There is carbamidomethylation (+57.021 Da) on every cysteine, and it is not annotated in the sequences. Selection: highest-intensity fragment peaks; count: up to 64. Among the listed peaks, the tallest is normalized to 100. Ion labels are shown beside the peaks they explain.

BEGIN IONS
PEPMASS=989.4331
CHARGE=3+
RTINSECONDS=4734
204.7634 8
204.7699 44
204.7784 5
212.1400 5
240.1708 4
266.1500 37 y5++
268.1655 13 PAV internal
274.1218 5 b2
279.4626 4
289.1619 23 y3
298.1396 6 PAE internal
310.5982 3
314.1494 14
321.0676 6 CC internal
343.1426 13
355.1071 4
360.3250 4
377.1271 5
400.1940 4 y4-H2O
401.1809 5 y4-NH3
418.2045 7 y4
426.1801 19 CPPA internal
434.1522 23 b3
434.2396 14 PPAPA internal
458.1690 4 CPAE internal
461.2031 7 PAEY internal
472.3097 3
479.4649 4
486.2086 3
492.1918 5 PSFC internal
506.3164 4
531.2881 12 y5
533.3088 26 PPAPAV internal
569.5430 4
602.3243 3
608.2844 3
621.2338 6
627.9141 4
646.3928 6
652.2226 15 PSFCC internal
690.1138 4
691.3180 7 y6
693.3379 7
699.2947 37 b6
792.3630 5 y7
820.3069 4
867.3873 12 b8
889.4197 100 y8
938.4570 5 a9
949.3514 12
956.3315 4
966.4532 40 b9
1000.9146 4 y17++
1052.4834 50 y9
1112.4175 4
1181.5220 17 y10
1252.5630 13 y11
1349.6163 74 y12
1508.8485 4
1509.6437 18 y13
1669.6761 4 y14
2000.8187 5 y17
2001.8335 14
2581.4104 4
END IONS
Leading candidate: ICCPPAPAVPSFCCPAEYPTCLEGGR
Posterior probability: 99%
Mods: only the fixed ones; Chemical formula: C126H192N34O39S5; Mass error: +2.9 ppm; Explained intensity: 75%; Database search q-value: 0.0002; Precursor neutral mass: 2965.277 Da; Order not shown by the fragments: I1-C2, P4-A6, P7-A8, P10-F12, G24-R26

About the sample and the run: Proteins were cut into peptides with trypsin. Data were collected on Q Exactive.